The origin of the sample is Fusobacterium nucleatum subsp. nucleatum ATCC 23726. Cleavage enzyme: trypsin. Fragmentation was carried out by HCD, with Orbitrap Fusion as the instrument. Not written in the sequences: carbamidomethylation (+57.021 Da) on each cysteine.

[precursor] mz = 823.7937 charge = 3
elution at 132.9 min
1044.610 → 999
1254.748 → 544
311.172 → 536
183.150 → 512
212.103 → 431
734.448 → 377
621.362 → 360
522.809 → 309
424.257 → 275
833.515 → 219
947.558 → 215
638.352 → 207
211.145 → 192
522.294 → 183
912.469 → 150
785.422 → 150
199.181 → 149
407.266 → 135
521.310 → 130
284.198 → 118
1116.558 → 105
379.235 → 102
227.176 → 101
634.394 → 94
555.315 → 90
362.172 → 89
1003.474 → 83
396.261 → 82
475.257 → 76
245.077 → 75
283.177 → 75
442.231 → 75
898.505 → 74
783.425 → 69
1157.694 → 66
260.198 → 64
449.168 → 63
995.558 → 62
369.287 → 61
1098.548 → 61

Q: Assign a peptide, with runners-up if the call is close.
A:
  LLGIDGVDEFGVPLPNVIVDFIK (prob. 99%)

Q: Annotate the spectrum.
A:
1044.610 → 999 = y9
1254.748 → 544 = y11
311.172 → 536 = internal-PNV
183.150 → 512 = internal-PL-CO
212.103 → 431 = internal-PN
734.448 → 377 = y6
621.362 → 360 = y5
522.809 → 309 = y9^2
424.257 → 275 = internal-LPNV
833.515 → 219 = y7
947.558 → 215 = y8
638.352 → 207 = internal-PNVIVD
211.145 → 192 = internal-PL
522.294 → 183 = y4
912.469 → 150 = b9
785.422 → 150 = ?
199.181 → 149 = a2
407.266 → 135 = y3
521.310 → 130 = internal-PLPNV
284.198 → 118 = b3
1116.558 → 105 = b11
379.235 → 102 = ?
227.176 → 101 = b2
634.394 → 94 = internal-PLPNVI
555.315 → 90 = ?
362.172 → 89 = internal-VDF
1003.474 → 83 = ?
396.261 → 82 = ?
475.257 → 76 = internal-IVDF
245.077 → 75 = internal-DE
283.177 → 75 = ?
442.231 → 75 = ?
898.505 → 74 = ?
783.425 → 69 = b8
1157.694 → 66 = y10
260.198 → 64 = y2
449.168 → 63 = internal-DEFG
995.558 → 62 = ?
369.287 → 61 = ?
1098.548 → 61 = b11-H2O

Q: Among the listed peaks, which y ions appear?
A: y2, y3, y4, y5, y6, y7, y8, y9, y10 and y11.

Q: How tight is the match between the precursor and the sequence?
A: The deviation from the calculated m/z of 823.7928 is +1.1 ppm.